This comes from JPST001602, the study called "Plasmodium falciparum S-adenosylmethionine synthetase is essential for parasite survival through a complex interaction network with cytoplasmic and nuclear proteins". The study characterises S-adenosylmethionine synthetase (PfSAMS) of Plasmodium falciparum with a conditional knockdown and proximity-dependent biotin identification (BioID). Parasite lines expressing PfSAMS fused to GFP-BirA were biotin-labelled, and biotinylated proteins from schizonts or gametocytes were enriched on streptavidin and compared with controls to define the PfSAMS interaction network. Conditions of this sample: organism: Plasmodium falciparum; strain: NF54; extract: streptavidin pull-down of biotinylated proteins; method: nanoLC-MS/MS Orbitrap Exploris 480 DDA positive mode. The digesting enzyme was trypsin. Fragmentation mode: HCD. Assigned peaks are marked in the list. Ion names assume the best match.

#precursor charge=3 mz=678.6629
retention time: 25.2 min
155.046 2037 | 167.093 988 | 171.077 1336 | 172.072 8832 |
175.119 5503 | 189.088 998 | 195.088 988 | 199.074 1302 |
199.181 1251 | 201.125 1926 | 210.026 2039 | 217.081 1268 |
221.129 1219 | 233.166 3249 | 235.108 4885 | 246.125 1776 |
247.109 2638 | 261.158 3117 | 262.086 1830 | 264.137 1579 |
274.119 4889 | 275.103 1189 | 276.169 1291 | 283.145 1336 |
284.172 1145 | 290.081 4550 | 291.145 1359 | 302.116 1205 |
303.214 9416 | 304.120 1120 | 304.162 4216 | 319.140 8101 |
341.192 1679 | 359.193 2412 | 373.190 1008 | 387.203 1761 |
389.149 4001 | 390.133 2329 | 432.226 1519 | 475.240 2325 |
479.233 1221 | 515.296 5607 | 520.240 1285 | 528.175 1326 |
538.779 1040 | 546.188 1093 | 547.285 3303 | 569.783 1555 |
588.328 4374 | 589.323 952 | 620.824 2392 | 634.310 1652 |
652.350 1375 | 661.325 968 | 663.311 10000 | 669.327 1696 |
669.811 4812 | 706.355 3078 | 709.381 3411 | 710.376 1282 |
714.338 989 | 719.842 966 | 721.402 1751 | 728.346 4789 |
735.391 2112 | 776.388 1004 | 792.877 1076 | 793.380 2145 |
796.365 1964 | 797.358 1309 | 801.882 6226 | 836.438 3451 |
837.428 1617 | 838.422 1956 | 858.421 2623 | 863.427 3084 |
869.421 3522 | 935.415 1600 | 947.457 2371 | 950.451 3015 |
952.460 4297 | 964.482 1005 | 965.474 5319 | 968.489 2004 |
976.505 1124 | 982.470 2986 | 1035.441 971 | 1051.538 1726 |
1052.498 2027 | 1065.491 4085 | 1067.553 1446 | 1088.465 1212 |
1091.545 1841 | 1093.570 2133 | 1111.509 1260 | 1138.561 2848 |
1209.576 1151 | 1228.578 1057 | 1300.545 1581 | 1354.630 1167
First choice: no reliable match
Measured neutral mass: 2032.967 Da
Part of the spectrum fits: C(+57.02)EVVYGGISMNK, charge 2, m/z 678.82; its peaks: 290.081 is b2; 389.149 is b3; 706.355 is y7; 869.421 is y8; 968.489 is y9; 1067.553 is y10